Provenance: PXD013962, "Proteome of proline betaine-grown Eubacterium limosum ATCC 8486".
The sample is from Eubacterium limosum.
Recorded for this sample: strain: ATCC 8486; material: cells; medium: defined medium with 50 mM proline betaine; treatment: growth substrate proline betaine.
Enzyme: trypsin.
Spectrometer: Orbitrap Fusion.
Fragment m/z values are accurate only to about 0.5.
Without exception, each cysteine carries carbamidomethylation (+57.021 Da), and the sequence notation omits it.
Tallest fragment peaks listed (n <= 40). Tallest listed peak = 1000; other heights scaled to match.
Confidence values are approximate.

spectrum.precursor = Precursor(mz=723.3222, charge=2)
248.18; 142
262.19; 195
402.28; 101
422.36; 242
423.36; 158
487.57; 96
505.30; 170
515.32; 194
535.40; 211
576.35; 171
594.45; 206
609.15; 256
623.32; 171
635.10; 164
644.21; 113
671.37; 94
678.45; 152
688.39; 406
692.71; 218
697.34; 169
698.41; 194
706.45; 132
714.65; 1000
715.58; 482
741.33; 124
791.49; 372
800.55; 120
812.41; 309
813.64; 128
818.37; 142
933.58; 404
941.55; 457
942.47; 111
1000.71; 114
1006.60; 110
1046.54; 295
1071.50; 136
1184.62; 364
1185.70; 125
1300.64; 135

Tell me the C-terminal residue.
K, that is, lysine.

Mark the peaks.
714.65: precursor-H2O^2+, 941.55: y7, 1184.62: y9, 812.41: y6, 422.36: y3, 535.40: y4, 262.19: b2, 698.41: y5, 505.30: b4, 1185.70: y9 isotope, 942.47: y7 isotope

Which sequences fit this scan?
{"CTNEENYLFQK": "99%"}

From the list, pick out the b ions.
b2 and b4.

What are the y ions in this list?
y3, y4, y5, y6, y7 and y9.

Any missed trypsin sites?
It has none.

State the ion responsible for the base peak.
Peak at m/z 714.65, assigned precursor-H2O^2+: the whole peptide after loss of water.